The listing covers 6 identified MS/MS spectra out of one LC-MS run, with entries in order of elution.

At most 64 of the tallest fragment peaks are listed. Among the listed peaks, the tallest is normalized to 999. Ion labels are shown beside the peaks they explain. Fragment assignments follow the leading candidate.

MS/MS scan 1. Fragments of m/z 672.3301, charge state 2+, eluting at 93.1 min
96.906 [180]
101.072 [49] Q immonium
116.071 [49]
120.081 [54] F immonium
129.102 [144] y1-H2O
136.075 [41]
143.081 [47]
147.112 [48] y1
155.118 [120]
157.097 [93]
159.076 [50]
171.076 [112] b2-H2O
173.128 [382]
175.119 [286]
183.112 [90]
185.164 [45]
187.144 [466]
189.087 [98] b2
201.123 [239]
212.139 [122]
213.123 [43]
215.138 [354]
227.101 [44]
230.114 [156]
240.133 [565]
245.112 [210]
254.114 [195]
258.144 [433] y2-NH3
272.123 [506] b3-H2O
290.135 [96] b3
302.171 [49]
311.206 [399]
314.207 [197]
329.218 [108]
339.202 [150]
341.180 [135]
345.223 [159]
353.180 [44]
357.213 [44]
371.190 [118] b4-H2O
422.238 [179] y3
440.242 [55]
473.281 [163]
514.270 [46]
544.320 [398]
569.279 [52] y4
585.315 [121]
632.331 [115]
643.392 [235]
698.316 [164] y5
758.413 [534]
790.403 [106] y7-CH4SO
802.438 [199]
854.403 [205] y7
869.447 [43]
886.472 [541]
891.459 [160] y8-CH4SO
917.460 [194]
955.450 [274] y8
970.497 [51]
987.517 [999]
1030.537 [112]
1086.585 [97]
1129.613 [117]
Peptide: STTVTGVEM[Oxidation]FQK
Confidence: 0.99
Close rivals: none found
Modifications: oxidation on M9; Molecular formula: C57H94N14O21S; Monoisotopic mass: 1342.6439 Da; Mass error: +1.3 ppm; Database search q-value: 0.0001; Residues whose order the peaks leave open: S1-T2, G6-V7, F10-Q11

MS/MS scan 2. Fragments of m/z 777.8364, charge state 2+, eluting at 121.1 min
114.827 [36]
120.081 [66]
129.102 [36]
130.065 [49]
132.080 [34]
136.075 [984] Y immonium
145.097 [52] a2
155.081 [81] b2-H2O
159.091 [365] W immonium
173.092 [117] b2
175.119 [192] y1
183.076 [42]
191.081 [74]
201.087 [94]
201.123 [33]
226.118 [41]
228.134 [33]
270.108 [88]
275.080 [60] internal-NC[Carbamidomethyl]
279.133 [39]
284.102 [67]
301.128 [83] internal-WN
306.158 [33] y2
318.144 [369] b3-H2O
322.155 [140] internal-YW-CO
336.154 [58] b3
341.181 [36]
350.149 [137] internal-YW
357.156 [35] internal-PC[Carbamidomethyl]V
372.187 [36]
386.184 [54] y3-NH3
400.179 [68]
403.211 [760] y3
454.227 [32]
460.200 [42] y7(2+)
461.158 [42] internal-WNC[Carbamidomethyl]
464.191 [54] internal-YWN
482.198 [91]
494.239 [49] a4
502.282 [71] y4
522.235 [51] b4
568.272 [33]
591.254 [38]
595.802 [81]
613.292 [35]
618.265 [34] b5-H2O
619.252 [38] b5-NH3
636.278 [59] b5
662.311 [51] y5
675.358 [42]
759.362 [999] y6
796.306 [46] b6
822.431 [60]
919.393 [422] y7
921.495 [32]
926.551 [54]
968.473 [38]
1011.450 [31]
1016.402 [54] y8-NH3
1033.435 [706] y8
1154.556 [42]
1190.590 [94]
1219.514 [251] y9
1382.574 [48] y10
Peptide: ATYWNC[Carbamidomethyl]PC[Carbamidomethyl]VPMR
Confidence: 0.99
Close rivals: none found
Modifications: carbamidomethylation on C6 and carbamidomethylation on C8; Molecular formula: C67H99N19O18S3; Monoisotopic mass: 1553.6578 Da; Mass error: +0.3 ppm; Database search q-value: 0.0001; Residues whose order the peaks leave open: A1-T2

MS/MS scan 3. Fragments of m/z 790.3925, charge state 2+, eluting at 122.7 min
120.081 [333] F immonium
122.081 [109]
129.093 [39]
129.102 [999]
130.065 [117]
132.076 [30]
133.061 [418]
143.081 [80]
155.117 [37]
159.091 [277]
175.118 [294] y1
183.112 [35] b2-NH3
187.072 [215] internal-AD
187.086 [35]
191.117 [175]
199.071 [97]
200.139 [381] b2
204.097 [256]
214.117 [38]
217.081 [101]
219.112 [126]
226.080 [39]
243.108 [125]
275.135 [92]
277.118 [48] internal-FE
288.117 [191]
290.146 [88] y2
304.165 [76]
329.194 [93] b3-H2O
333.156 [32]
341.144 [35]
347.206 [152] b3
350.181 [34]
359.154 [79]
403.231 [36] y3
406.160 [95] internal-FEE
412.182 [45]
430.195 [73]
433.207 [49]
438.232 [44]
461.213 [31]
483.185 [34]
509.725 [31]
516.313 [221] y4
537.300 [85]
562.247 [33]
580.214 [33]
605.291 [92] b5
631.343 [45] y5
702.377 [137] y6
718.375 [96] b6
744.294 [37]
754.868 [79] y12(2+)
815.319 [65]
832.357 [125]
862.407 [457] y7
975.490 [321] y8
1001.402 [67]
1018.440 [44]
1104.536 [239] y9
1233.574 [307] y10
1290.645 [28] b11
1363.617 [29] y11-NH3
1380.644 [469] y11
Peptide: AKFEEIC[Carbamidomethyl]ADLIDR
Confidence: 0.99
Close rivals: none found
Modifications: carbamidomethylation on C7; Molecular formula: C68H110N18O23S; Monoisotopic mass: 1578.7712 Da; Mass error: -0.5 ppm; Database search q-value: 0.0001; Residues whose order the peaks leave open: none

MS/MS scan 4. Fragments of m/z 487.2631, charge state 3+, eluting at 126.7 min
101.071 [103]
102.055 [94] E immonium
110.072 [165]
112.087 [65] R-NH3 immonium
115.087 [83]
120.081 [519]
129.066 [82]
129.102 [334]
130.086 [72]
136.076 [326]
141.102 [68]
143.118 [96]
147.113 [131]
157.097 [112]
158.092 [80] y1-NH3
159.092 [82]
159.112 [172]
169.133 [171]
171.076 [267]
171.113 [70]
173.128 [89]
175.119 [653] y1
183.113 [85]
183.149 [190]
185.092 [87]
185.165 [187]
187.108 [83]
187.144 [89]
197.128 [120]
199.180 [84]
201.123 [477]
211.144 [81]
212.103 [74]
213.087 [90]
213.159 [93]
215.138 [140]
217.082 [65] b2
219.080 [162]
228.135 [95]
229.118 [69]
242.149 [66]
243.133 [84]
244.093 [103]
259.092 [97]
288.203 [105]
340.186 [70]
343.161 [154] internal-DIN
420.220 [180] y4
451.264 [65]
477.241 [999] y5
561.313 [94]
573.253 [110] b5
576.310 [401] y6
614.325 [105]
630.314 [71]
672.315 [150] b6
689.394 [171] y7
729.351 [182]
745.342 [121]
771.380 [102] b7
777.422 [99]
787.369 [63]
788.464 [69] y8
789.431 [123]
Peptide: TDINEVVLVGGSTR
Confidence: 0.99
Close rivals: none found
Modifications: none; Molecular formula: C61H106N18O23; Monoisotopic mass: 1458.7678 Da; Mass error: -0.2 ppm; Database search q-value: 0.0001; Residues whose order the peaks leave open: T1-D2, I3-E5, G11-T13

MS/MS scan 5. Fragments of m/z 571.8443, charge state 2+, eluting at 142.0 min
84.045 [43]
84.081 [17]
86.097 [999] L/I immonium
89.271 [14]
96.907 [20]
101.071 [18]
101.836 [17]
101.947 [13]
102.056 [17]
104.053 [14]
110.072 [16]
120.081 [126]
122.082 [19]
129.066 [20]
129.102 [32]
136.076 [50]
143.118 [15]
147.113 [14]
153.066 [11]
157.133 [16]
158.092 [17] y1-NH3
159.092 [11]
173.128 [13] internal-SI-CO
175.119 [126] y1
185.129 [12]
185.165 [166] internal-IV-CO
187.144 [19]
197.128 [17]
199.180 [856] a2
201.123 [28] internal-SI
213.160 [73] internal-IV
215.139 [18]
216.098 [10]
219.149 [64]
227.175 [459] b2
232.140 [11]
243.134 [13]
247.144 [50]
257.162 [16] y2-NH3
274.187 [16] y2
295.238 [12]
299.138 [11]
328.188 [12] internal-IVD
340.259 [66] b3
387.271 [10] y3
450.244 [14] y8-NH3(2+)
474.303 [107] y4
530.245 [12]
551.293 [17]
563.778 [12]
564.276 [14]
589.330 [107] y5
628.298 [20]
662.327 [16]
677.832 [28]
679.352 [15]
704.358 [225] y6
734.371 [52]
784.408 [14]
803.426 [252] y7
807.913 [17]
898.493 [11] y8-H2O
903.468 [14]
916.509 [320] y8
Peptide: LIIVDDSIVR
Confidence: 0.90
Close rivals: IIIVDDSIVR [0.10]
Mass alone cannot separate the I and L versions.
Modifications: none; Molecular formula: C51H91N13O16; Monoisotopic mass: 1141.6707 Da; Mass error: +2.9 ppm; Residues whose order the peaks leave open: none

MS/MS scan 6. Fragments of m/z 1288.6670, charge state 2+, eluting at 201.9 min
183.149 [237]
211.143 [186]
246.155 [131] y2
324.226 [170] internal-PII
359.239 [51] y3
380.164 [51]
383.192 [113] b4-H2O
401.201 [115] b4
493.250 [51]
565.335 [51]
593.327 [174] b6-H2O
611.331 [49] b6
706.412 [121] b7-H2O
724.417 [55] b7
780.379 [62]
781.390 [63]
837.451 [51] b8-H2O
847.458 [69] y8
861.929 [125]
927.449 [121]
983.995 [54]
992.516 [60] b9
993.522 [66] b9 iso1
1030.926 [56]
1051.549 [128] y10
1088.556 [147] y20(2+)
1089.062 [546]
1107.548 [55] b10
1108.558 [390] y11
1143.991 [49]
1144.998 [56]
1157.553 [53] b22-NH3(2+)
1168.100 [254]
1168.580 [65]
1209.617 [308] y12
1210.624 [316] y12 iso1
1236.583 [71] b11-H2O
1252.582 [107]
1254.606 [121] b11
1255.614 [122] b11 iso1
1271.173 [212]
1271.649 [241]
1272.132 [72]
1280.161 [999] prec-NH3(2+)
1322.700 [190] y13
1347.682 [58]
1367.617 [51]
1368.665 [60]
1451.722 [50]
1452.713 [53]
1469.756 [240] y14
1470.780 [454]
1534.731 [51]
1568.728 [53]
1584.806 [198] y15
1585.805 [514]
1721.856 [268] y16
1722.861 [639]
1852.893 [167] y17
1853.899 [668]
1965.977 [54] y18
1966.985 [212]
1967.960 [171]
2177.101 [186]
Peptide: EIGTPIIMHDFLTGGFTANTTLAR
Confidence: 0.99
Close rivals: none found
Modifications: none; Molecular formula: C115H182N30O35S; Monoisotopic mass: 2575.3105 Da; Mass error: +3.5 ppm; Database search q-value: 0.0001; Residues whose order the peaks leave open: E1-T4, P5-I6, G15-F16, T17-T21, A23-R24

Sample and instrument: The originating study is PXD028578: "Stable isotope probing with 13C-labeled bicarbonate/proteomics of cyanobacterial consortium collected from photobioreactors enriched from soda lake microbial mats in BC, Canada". Stable isotope probing with 13C-bicarbonate combined with metaproteomics was used to follow carbon transfer from the cyanobacterium Candidatus Phormidium alkaliphilum to heterotrophic members of an alkaliphilic soda-lake consortium. Cultures from a stirred photobioreactor received 2% 13C bicarbonate under a 16:8 h light:dark cycle. Samples were taken initially and at the end of each day and night over two days. Cell pellets lysed in SDT buffer with bead beating and heating; FASP tryptic digestion; nanoLC on 50 cm PepMap C18 column, 260 min gradient, Q Exactive Plus Orbitrap; 13C/12C of peptides by Calis-p. Experimental condition: organism: cyanobacterial consortium (Candidatus Phormidium alkaliphilum with heterotrophic bacteria); material: cell pellet; treatment: 13C-bicarbonate (2% 13C); setting: stirred photobioreactor, 16:8 h light:dark. Digestion: trypsin. Fragmentation | HCD.